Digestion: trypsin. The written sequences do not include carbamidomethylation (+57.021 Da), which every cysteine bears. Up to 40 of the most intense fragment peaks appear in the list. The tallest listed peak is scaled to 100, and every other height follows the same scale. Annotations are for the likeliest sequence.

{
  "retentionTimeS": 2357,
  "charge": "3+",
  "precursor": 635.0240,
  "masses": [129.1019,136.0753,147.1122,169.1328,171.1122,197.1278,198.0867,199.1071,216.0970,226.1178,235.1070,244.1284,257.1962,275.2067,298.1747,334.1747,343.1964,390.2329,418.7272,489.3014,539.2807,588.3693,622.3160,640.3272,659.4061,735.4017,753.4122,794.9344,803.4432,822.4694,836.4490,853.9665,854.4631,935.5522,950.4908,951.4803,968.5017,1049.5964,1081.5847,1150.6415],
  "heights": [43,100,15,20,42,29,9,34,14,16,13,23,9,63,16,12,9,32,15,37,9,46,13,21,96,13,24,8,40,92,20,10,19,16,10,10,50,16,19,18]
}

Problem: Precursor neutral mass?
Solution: In daltons, 1902.050, from (m/z − 1.00728) × 3.

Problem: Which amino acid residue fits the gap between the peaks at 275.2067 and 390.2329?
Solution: The separation is 115.0262, consistent with aspartate (D) at residue mass 115.0269.

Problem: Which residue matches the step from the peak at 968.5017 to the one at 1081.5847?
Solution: Here the gap is 113.0830, a match for leucine or isoleucine (L/I) with its residue mass of 113.0841.

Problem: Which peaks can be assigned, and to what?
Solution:
  136.0753 Imm-Y
  659.4061 y(6)+
  822.4694 y(7)+
  275.2067 y(2)+
  968.5017 b(10)+
  588.3693 y(5)+
  129.1019 y(1)-H2O+
  171.1122 int. AV
  803.4432 y(15)++
  489.3014 y(4)+
  199.1071 int. PT
  390.2329 y(3)+
  197.1278 b(2)+
  753.4122 b(8)+
  244.1284 int. DK
  640.3272 b(7)+
  169.1328 a(2)+
  836.4490 b(9)-H2O+
  1081.5847 b(11)+
  854.4631 b(9)+
  1150.6415 y(10)+
  1049.5964 y(9)+
  935.5522 y(8)+
  298.1747 b(3)+
  147.1122 y(1)+
  216.0970 int. TN
  235.1070 int. YA
  622.3160 b(7)-H2O+
  735.4017 b(8)-H2O+
  334.1747 int. YAV
  950.4908 b(10)-H2O+
  951.4803 b(10)-NH3+
  853.9665 y(16)++
  257.1962 y(2)-H2O+
  198.0867 int. TN-H2O
  343.1964 int. VDK
  794.9344 y(15)-NH3++

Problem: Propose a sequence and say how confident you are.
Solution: VPTPTGSLTNLYAVVDKK
How sure: very likely, 90%
Other possibilities: PVTPTGSLTNLYAVVDKK - long shot, 5%

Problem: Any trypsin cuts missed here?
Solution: The enzyme failed to cut after K17, giving a count of 1.